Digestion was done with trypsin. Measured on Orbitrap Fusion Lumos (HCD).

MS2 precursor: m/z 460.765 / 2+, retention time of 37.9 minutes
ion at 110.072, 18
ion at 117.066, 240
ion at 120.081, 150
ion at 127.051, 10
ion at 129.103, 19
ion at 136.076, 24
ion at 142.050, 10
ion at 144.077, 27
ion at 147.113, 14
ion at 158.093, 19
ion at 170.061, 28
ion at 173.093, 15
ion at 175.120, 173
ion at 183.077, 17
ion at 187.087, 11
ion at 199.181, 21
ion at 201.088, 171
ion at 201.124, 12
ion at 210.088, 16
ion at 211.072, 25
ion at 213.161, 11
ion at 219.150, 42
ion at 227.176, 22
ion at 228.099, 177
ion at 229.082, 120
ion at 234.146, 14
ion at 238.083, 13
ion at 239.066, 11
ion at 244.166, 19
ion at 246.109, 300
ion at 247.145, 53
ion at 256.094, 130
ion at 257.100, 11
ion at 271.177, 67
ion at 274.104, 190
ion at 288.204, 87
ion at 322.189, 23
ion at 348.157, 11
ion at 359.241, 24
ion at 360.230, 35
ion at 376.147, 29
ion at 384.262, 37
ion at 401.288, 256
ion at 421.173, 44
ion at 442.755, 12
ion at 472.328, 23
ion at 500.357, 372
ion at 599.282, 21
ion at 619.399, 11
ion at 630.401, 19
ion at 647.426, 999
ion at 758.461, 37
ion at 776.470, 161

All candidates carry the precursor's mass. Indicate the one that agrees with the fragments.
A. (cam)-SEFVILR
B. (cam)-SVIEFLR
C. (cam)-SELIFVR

It is A, (cam)-SEFVILR. Matched fragment ions of the b and y series: 8 for A, 3 for B and 4 for C.

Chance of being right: 0.90
Fragment ions: 117.07 is a1, 120.08 is imm. F, 158.09 is y1-NH3, 175.12 is y1, 199.18 is internal IL-CO, 213.16 is internal VI, 219.15 is internal FV-CO, 227.18 is internal IL, 246.11 is a2, 247.15 is internal FV, 256.09 is b2-H2O, 271.18 is y2-NH3, 274.10 is b2, 288.20 is y2, 360.23 is internal FVI, 384.26 is y3-NH3, 401.29 is y3, 421.17 is b3, 500.36 is y4, 630.40 is y5-NH3, 647.43 is y5, 758.46 is y6-H2O, 776.47 is y6